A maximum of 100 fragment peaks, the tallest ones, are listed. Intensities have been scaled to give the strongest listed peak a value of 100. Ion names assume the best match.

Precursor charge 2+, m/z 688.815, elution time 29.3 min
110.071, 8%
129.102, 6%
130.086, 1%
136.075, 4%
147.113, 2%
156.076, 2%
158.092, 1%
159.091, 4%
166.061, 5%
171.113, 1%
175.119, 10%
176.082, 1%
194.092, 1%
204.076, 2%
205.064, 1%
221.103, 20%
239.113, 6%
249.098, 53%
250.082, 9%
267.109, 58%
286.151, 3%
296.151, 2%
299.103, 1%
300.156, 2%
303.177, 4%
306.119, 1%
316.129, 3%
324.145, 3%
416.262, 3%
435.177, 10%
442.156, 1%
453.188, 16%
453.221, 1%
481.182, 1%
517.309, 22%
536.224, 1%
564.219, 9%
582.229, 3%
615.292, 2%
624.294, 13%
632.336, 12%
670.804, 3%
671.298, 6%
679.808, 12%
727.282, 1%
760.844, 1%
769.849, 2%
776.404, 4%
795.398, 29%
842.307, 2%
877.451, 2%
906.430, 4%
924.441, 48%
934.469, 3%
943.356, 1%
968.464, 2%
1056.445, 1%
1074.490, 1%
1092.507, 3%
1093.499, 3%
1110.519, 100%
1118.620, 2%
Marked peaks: 175.119 (y1), 303.177 (y2), 416.262 (y3), 517.309 (y4), 632.336 (y5), 795.398 (y6), 924.441 (y7), 1110.519 (y8), 624.294 (y9 2+), 267.109 (b2), 453.188 (b3), 582.229 (b4), 481.182 (b7 2+), 158.092 (y1-NH3), 286.151 (y2-NH3), 906.430 (y7-H2O), 1092.507 (y8-H2O), 1093.499 (y8-NH3), 615.292 (y9-H2O 2+), 249.098 (b2-H2O), 435.177 (b3-H2O), 564.219 (b4-H2O), 727.282 (b5-H2O), 842.307 (b6-H2O), 943.356 (b7-H2O), 1056.445 (b8-H2O), 239.113 (a2), 679.808 (p-H2O 2+), 296.151 (internal HW-CO), 316.129 (internal WE), 324.145 (internal HW), 110.071 (immonium H), 136.075 (immonium Y), 159.091 (immonium W)
Candidate: EHWEYDTIQR [near certain]
PTMs: none | Monoisotopic mass: 1375.6157 Da | Observed mass: 1375.615 Da

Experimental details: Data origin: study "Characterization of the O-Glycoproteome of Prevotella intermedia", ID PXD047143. The sample was prepared from Prevotella intermedia ATCC 25611 = DSM 20706. Recorded for this sample: strain: ATCC 25611. Peptides were generated by digestion with trypsin. Spectra from Orbitrap Fusion Lumos.